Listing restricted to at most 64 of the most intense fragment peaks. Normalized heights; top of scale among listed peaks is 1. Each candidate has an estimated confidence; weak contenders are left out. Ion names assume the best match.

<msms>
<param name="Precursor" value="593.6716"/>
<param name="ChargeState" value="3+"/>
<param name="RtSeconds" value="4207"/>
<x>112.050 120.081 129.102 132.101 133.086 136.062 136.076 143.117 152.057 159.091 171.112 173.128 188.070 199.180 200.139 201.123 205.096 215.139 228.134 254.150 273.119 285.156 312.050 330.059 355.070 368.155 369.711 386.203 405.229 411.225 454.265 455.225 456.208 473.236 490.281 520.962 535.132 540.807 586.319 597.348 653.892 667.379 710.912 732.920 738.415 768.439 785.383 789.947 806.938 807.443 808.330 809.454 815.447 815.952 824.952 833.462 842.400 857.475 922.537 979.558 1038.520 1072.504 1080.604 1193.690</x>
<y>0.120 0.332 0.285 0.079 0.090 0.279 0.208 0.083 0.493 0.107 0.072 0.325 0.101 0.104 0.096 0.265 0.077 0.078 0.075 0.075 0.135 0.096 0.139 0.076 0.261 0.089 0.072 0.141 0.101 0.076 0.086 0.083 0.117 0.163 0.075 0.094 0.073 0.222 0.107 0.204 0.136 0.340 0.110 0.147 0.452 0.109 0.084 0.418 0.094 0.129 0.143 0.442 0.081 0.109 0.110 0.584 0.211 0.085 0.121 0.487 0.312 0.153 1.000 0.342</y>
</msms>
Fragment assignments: y1-H2O = 129.102, Imm-Y = 136.076, internal GL-CO = 143.117, internal GL = 171.112, a2 = 173.128, internal AK = 200.139, b2 = 201.123, internal IT = 215.139, internal NL = 228.134, internal TGN = 273.119, internal GNL = 285.156, y7(2+) = 369.711, internal TGNL = 386.203, y8(2+) = 405.229, y3 = 411.225, b5-H2O = 455.225, b5-NH3 = 456.208, b5 = 473.236, y10(2+) = 490.281, y11(2+) = 540.807, b6 = 586.319, y12(2+) = 597.348, y13(2+) = 653.892, y6 = 667.379, y14(2+) = 710.912, y7 = 738.415, y16(2+) = 789.947, y8 = 809.454, y17-NH3(2+) = 824.952, y17(2+) = 833.462, b9 = 857.475, y9 = 922.537, y10 = 979.558, y11 = 1080.604, y12 = 1193.690
Putative peptide: ISTGNLITGLAAGAKTYK
Probability correct: 0.99
Matched intensity: 64% | Protein: Carbamoyl-phosphate synthase [ammonia], mitochondrial (CPS1, P31327) | Species: Homo sapiens | Measured neutral mass: 1777.993 Da

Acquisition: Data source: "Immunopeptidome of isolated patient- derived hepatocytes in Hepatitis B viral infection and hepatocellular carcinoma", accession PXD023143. This one is from Homo sapiens. Prep note: protease digestion skipped. The instrument in this experiment was Orbitrap Fusion Lumos; ions were fragmented by HCD.